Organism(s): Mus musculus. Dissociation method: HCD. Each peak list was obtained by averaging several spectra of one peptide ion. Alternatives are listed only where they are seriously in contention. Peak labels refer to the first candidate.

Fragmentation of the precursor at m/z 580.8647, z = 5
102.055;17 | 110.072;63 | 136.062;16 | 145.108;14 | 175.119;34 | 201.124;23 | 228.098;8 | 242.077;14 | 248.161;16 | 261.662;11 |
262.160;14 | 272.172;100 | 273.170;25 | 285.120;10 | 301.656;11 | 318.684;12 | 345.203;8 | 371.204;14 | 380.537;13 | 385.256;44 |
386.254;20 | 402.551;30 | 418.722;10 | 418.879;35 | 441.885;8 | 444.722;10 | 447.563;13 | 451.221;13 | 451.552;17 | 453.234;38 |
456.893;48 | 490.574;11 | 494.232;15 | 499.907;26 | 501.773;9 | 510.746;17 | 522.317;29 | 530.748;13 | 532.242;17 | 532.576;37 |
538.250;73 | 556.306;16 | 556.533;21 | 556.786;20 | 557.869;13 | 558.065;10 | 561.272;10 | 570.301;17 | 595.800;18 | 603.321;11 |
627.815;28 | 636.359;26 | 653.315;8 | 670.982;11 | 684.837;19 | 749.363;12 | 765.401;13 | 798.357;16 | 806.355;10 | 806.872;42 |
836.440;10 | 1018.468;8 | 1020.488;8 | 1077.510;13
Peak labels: 175.119: y1 +R, 272.172: y2 +P, 385.256: y3 +L, 522.317: y4 +H, 261.662: y4++, 636.359: y5 +N, 318.684: y5++, 765.401: y6 +E, 836.440: y7 +A, 418.722: y7++, 273.170: b1 +[+144.1021]-Q, 386.254: b2 +L, 262.160: b3++ +H, 501.773: b7++, 570.301: b8++ +H, 380.537: b8+++, 627.815: b9++ +D, 418.879: b9+++, 684.837: b10++ +N, 456.893: b10+++, 749.363: b11++ +E, 499.907: b11+++, 806.872: b12++ +D, 538.250: b12+++, 453.234: y8-H3PO4++, 1020.488: y9-H3PO4, 510.746: y9-H3PO4++, 1077.510: y10-H3PO4, 595.800: y11-H3PO4++, 653.315: y12-H3PO4++, 798.357: b12-NH3++, 561.272: parent-H3PO4^5, 494.232: internal-ENHL, 102.055: imm. E, 110.072: imm. H, 145.108: tag ion
Rank 1: [+144.1021]-QLHGHREHDNEDLGDS[+79.9663]AENHLPR
Probability correct: 0.99
Mods: an iTRAQ 4-plex tag on the N-terminus and phosphorylation on S16; Formula: C113[13C]3H179N41[15N]O44P; Explained intensity: 69%; Bond coverage: 16 of 22